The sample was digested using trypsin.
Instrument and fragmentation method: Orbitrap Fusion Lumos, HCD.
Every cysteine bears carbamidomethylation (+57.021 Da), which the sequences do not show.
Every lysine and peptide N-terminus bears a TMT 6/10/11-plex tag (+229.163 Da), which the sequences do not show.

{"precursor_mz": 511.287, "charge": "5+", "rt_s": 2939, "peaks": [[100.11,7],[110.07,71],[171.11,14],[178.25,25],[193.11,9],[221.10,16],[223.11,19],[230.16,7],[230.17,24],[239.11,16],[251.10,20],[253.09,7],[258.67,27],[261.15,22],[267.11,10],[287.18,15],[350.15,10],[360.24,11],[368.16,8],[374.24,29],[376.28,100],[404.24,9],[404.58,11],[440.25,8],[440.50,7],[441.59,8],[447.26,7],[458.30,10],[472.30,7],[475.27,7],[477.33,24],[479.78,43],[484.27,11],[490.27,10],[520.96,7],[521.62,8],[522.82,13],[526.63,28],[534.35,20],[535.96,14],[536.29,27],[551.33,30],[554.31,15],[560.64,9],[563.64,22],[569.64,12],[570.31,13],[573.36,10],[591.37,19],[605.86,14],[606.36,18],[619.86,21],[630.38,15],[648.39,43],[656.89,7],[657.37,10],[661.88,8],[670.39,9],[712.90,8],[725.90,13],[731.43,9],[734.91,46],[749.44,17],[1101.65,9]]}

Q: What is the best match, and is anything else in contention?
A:
1. KCPVTGHTQ(+0.98)HTPTGGGTK [98%]

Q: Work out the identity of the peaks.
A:
imm H 110.07
internal HT-H2O 221.10
y2-H2O 2+ 230.16
intact tag 230.17
internal HT 239.11
y3-H2O 2+ 258.67
internal Q(+0.98)H 267.11
y4-H2O 2+ 287.18
internal HTQ(+0.98)-H2O 350.15
internal HTQ(+0.98) 368.16
b2 2+ 374.24
y1 376.28
b8 3+ 447.26
b4 2+ 472.30
y2 477.33
b9 3+ 490.27
b5 2+ 522.82
y3 534.35
b10 3+ 535.96
b6 2+ 551.33
b11 3+ 569.64
y4-H2O 573.36
y4 591.37
b7 2+ 619.86
y5-H2O 630.38
y5 648.39
b8 2+ 670.39
b9-H2O 2+ 725.90
y6-H2O 731.43
b9 2+ 734.91
y6 749.44
b6 1101.65

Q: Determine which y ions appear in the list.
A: y1, y2, y3, y4, y5 and y6.

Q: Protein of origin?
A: Catalase-peroxidase (katG, Q24YU1), residues 5 to 22.